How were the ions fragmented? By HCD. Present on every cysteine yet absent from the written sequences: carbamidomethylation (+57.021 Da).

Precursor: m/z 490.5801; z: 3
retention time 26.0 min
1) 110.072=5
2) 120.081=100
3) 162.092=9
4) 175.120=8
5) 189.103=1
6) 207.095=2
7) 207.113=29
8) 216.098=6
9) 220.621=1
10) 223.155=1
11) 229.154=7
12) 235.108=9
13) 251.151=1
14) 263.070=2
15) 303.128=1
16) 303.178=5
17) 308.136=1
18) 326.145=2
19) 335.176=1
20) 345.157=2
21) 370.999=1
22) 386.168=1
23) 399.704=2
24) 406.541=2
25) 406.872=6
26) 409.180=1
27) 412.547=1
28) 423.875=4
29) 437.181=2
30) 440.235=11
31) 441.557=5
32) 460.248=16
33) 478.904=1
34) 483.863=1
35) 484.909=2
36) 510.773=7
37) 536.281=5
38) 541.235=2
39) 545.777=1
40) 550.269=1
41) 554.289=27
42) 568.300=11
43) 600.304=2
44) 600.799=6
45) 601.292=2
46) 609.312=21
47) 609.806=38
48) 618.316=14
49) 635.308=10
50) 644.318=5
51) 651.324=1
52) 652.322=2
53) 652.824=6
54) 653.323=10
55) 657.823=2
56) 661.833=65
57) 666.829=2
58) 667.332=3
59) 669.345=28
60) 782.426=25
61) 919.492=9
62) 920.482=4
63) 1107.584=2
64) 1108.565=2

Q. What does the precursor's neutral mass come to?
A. First m/z − 1.00728, then × 3: 1468.718 Da.

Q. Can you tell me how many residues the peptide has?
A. A total of 12 residues.

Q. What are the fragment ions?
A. 110.072 is imm(H), 120.081 is imm(F), 175.120 is y1+, 207.113 is a2+, 216.098 is int SQ, 220.621 is y3++, 223.155 is int HL-CO, 235.108 is b2+, 251.151 is int HL, 303.178 is y2+, 308.136 is int STH-H2O, 326.145 is int STH, 335.176 is y5++, 345.157 is b3-H2O+, 412.547 is y10+++, 440.235 is y3+, 441.557 is y11+++, 460.248 is y7++, 484.909 is p-NH3+++, 510.773 is y8++, 545.777 is y9-NH3++, 554.289 is y9++, 568.300 is y4+, 609.312 is y10-H2O++, 609.806 is y10-NH3++, 618.316 is y10++, 652.322 is y5-NH3+, 652.824 is y11-H2O++, 653.323 is y11-NH3++, 661.833 is y11++, 669.345 is y5+, 782.426 is y6+, 919.492 is y7+, 1107.584 is y9+

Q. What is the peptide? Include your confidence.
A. {"FSQSTHLTQHQR": "99%"}